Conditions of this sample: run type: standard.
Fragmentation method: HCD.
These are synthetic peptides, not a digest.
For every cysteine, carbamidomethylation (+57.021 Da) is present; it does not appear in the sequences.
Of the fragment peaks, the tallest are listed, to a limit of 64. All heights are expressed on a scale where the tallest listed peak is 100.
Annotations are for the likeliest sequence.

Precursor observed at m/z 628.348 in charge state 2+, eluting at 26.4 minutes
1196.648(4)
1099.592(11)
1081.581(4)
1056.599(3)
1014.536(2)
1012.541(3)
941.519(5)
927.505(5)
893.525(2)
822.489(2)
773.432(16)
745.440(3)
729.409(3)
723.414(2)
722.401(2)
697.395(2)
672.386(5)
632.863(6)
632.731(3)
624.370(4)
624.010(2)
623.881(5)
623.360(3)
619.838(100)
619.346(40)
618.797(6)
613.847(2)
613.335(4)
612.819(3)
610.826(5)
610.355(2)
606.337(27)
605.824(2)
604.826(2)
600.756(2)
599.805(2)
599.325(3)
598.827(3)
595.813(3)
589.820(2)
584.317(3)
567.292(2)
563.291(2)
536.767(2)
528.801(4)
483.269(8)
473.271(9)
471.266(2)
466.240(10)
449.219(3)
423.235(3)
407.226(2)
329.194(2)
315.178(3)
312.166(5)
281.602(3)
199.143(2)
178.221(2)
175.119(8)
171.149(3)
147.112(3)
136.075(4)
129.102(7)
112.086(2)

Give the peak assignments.
y1 +R = 175.119 | y3 +PG = 329.194 | y5 +PG = 483.269 | y6 +T = 584.317 | y7 +L = 697.395 | y9 +PF = 941.519 | y9²⁺ = 471.266 | y11 +SA = 1099.592 | b3 +RSA = 315.178 | b6 +PFL = 672.386 | b7 +T = 773.432 | b9 +PG = 927.505 | b11 +PG = 1081.581 | y3-NH3 = 312.166 | y5-NH3 = 466.240 | y6-NH3 = 567.292 | a7 = 745.440 | precursor-H2O²⁺ = 619.346 | precursor-NH3²⁺ = 619.838 | int. PFLTPG = 613.335 | immonium R-NH3 = 112.086

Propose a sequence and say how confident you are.
RSAPFLTPGPGR, 99%

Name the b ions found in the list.
b3, b6, b7, b9 and b11.

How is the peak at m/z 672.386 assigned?
The ion observed at m/z 672.386 is b6. It represents the first 6 residues (RSAPFL), charge 1+.

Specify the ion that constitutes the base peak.
The signal at m/z 619.838 is annotated precursor-NH3²⁺: the whole peptide after loss of ammonia.